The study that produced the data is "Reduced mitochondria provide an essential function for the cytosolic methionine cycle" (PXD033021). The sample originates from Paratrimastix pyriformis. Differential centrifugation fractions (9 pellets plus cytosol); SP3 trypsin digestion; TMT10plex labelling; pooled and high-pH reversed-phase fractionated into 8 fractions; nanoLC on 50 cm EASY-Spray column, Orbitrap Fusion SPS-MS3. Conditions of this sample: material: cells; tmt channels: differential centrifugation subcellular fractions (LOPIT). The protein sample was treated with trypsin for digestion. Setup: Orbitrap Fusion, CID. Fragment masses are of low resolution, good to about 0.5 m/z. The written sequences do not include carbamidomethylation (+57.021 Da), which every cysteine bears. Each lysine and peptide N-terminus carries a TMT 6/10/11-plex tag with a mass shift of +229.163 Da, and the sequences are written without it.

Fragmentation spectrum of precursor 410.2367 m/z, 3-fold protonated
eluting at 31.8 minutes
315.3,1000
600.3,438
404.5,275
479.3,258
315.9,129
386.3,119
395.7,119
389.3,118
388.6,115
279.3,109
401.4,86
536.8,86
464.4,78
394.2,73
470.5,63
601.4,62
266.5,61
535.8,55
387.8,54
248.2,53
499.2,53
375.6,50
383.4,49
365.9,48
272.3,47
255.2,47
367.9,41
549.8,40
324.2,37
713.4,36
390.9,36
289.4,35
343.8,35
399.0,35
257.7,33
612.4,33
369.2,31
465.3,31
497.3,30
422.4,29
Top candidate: RGADTINPR
Estimated confidence: 0.99
PTMs: only the fixed ones | Share of listed intensity explained: 56% | Backbone bonds with an ion: 3 of 8 | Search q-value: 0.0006 | Organism: Paratrimastix pyriformis | Observed mass: 1227.688 Da | Cleavage: one end was not made by the enzyme | Order not fixed by the main ion series: R1-D4, I6-N7, P8-R9
Annotation: 272.3 is y2, 499.2 is y4, 600.3 is y5, 315.3 is b4 2+, 365.9 is b5 2+, 479.3 is b7 2+, 497.3 is b3-NH3, 386.3 is y3 or b1, 404.5 is p-H2O 3+, 601.4 is y5 isotope